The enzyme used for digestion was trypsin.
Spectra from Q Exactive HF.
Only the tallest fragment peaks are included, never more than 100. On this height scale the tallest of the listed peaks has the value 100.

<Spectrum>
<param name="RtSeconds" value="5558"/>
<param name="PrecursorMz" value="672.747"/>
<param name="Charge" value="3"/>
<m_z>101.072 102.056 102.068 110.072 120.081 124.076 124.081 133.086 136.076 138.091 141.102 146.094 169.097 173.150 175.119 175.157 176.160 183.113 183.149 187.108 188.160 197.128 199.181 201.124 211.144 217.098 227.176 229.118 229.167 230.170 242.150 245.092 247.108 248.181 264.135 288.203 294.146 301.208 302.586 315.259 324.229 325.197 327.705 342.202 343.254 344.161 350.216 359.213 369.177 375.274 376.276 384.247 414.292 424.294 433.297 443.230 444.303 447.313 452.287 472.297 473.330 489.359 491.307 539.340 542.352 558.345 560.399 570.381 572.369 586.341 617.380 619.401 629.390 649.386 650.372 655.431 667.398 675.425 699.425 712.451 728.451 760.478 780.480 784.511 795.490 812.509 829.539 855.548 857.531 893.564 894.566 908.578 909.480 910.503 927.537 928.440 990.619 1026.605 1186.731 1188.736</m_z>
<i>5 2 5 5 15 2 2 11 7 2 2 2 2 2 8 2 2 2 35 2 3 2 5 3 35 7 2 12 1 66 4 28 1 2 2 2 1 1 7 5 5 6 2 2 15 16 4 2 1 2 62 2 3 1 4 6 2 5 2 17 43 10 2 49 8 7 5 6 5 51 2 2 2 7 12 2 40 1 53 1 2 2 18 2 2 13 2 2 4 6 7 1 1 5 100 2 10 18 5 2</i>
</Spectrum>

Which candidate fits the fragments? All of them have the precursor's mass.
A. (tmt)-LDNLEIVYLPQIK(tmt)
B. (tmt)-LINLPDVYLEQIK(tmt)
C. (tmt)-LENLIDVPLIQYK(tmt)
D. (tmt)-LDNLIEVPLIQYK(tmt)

C ((tmt)-LENLIDVPLIQYK(tmt)).

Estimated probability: 99%
Marked peaks: y1 +K(tmt) at 376.276, y2 +Y at 539.340, y3 +Q at 667.398, y4 +I at 780.480, y5 +L at 893.564, y6 +P at 990.619, b1 +(tmt)-L at 343.254, b2 +E at 472.297, b3 +N at 586.341, b4 +L at 699.425, b5 +I at 812.509, b6 +D at 927.537, b7 +V at 1026.605, y3-H2O at 649.386, y3-NH3 at 650.372, b5-NH3 at 795.490, b6-NH3 at 910.503, a1 at 315.259, a2 at 444.303, a3 at 558.345, a5 at 784.511, PL-CO internal at 183.149, VP internal at 197.128, LI-CO internal at 199.181, ID-CO internal at 201.124, PL internal at 211.144, LI internal at 227.176, ID internal at 229.118, IQ internal at 242.150, PLI internal at 324.229, LID internal at 342.202, PLIQ internal at 452.287, imm(Q) at 101.072, imm(E) at 102.056, imm(Y) at 136.076, whole tag at 230.170